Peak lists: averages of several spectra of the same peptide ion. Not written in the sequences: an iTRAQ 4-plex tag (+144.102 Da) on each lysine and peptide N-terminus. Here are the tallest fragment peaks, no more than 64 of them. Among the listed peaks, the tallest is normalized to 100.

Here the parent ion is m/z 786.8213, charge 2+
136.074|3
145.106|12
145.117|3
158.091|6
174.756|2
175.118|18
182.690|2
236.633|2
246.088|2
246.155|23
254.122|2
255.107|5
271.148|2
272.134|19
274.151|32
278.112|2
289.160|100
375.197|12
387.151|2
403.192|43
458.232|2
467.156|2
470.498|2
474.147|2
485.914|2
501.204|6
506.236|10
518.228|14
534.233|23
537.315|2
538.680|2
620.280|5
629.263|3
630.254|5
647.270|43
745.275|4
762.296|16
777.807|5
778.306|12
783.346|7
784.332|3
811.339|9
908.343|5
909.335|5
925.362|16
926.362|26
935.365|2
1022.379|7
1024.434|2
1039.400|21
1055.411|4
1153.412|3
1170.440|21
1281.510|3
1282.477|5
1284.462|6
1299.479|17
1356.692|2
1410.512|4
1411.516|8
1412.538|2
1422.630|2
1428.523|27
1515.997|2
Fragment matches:
ion	m/z
imm Y	136.07
cleaved tag	145.11
y1-NH3	158.09
y1	175.12
internal MN	246.09
a1	246.16
y2-H2O	271.15
y2-NH3	272.13
b1	274.15
internal NY	278.11
y2	289.16
a2	375.20
b2	403.19
internal DEND	474.15
y4-NH3	501.20
a3	506.24
y4	518.23
b3	534.23
y5-H2O	629.26
y5	647.27
y6-NH3	745.28
y6	762.30
p-H2O++	777.81
p-NH3++	778.31
a5	783.35
b5	811.34
b6-NH3	909.34
y7	925.36
b6	926.36
y8-NH3	1022.38
y8	1039.40
b7	1055.41
y9-NH3	1153.41
y9	1170.44
b9	1284.46
y10	1299.48
Top hit: EEMNYDENDNR
Reliability: 0.99
PTMs: only the fixed ones
Intensity explained: 85%
Stretches of unproven order: N8-D9

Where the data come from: The sample comes from Plasmodium falciparum. Fragmented using HCD.